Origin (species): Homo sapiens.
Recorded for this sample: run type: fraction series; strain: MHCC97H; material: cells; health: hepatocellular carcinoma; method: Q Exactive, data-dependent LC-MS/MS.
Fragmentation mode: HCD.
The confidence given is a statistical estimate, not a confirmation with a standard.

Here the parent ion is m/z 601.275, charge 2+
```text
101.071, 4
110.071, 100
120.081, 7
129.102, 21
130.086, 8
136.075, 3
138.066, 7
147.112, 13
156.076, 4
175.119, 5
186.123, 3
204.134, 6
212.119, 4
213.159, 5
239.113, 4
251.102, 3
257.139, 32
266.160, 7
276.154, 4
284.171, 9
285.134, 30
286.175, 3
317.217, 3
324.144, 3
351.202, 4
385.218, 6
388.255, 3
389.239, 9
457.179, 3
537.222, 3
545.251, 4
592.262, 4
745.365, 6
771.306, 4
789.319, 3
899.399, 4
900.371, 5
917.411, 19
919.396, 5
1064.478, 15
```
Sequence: HFGDSLC(cam)THK 99%
Molecular formula: C51H76N16O16S | Calculated monoisotopic mass: 1200.5346 Da | Source protein: Mitochondrial-processing peptidase subunit beta (PMPCB, O75439) | Residues: 259-268 | Protein's organism: Homo sapiens | Order not shown by the fragments: G3-D4, S5-L6
Identified fragments: 147.112 y1+, 284.171 y2+, 385.218 y3+, 545.251 y4+, 745.365 y6+, 917.411 y8+, 1064.478 y9+, 285.134 b2+, 457.179 b4+, 129.102 y1-H2O+, 130.086 y1-NH3+, 266.160 y2-H2O+, 899.399 y8-H2O+, 324.144 b3-H2O+, 900.371 b8-H2O+, 257.139 a2+, 592.262 precursor-H2O++, 239.113 int(TH), 110.071 H immonium, 120.081 F immonium